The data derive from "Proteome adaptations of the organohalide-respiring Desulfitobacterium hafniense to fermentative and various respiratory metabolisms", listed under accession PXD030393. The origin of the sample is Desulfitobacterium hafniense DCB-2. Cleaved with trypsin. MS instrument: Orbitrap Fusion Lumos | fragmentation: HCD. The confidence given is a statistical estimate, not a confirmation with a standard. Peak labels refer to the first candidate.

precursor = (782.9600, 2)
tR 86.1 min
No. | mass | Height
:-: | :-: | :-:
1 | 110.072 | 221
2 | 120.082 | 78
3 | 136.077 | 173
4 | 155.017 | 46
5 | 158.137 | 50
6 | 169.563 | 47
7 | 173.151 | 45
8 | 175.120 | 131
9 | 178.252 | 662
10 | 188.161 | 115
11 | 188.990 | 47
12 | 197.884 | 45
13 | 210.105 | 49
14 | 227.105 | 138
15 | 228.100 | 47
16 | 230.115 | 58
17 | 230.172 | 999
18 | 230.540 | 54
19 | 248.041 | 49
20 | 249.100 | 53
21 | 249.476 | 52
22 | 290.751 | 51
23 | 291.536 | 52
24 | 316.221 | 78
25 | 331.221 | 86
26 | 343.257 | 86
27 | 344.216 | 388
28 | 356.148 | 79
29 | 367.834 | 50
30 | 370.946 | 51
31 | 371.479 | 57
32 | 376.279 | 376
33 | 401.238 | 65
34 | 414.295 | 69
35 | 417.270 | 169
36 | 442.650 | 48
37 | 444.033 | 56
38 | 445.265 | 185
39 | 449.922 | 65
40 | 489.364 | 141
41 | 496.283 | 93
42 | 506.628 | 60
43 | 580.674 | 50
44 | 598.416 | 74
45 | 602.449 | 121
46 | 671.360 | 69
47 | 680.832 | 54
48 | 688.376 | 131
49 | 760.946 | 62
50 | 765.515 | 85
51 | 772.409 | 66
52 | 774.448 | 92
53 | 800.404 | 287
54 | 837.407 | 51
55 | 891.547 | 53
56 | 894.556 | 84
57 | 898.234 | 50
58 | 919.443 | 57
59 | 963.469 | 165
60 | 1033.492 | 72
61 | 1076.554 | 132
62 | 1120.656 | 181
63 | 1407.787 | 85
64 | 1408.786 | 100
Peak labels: Imm-Y = 136.077; intact tag = 230.172; a(1)+ = 316.221; b(1)+ = 344.216; internal-PEE = 356.148; y(1)+ = 376.279; a(2)+ = 417.270; b(2)+ = 445.265; y(2)+ = 489.364; y(3)+ = 602.449; b(4)+ = 671.360; y(4)+ = 765.515; a(5)+ = 772.409; precursor-NH3++ = 774.448; b(5)+ = 800.404; y(5)+ = 894.556; b(6)+ = 963.469; b(7)+ = 1076.554; y(7)+ = 1120.656
Putative peptide: (tmt)-NTPEEYLIK(tmt) - very strong, 99%
Mods: a TMT 6/10/11-plex tag on the N-terminus and a TMT 6/10/11-plex tag on K9
Theoretical neutral mass: 1563.8914 Da
Error: +9.0 ppm
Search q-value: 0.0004
Protein match: Homoserine O-acetyltransferase (metAA, B8FWT4)
Location: 79-87
Stretches of unproven order: P3-E4